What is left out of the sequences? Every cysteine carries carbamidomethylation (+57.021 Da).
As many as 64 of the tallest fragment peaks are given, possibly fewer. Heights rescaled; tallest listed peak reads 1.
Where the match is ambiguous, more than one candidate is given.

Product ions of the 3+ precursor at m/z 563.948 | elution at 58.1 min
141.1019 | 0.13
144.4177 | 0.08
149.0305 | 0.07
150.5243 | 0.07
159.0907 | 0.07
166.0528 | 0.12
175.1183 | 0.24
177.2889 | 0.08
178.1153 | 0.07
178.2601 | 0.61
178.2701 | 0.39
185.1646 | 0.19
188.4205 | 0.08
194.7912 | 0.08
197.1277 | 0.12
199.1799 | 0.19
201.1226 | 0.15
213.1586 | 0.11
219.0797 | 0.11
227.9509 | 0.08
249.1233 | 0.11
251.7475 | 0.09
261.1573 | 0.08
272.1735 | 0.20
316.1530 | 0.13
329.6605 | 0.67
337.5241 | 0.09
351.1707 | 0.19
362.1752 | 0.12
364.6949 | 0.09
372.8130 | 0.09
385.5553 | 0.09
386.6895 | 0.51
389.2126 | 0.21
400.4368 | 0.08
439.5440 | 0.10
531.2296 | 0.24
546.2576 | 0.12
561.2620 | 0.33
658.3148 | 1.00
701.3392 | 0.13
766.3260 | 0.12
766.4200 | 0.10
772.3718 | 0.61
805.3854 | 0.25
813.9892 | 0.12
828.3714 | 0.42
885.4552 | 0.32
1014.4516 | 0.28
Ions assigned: 175.12 is y(1); 261.16 is internal LF; 329.66 is y(6)++; 351.17 is b(6)++; 386.69 is b(7)++; 389.21 is y(3); 531.23 is b(4); 561.26 is y(5); 658.31 is y(6); 701.34 is b(6); 772.37 is b(7); 805.39 is y(7); 885.46 is b(8)
Putative peptide: [Formyl]-HLDHVAALFPGDVDR (confidence 0.70) / other (confidence 0.30)
Observed mass: 1688.822 Da

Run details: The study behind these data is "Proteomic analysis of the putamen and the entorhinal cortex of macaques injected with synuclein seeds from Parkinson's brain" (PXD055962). Recorded for this sample: organism: Papio (baboon). The proteins had been digested by trypsin. The instrument in this experiment was Orbitrap Fusion Lumos; ions were fragmented by HCD.